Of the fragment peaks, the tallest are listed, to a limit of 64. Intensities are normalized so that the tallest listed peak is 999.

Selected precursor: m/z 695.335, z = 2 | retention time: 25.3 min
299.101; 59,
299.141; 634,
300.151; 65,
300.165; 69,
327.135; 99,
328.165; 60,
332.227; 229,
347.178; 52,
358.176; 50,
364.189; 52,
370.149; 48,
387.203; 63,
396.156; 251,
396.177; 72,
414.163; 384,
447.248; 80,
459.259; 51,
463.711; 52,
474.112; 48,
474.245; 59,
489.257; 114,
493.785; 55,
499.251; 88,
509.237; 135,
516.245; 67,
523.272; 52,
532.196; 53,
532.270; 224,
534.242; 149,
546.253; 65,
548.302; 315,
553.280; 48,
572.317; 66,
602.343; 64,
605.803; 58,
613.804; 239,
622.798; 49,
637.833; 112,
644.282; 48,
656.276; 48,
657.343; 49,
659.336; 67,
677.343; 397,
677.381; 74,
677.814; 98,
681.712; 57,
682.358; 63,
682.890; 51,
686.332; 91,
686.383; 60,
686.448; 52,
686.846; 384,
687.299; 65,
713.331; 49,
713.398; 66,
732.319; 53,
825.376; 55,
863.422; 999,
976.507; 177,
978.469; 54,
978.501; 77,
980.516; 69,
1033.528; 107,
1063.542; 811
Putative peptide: YYSIWETDKGK (99%)
Formula: C65H92N14O20
Explained intensity: 63%
Bond coverage: 8 of 10
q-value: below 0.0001
Observed mass: 1388.655 Da
Peak labels:
332.23 → y3
447.25 → y4
548.30 → y5
677.34 → y6
863.42 → y7
976.51 → y8
1063.54 → y9
532.27 → y9^2+
613.80 → y10^2+
327.14 → b2
414.16 → b3
713.33 → b5
659.34 → y6-18
523.27 → y9-18^2+
396.16 → b3-18
509.24 → b4-18
299.14 → a2
686.33 → precursor-18^2+
387.20 → internal SIW
516.25 → internal SIWE

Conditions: Species of origin: Flavobacterium sp. F52. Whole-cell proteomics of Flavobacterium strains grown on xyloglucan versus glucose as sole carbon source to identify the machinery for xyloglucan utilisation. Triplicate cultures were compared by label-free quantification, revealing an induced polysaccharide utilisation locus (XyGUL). Digested with trypsin. What were the spectra measured on? Orbitrap Fusion.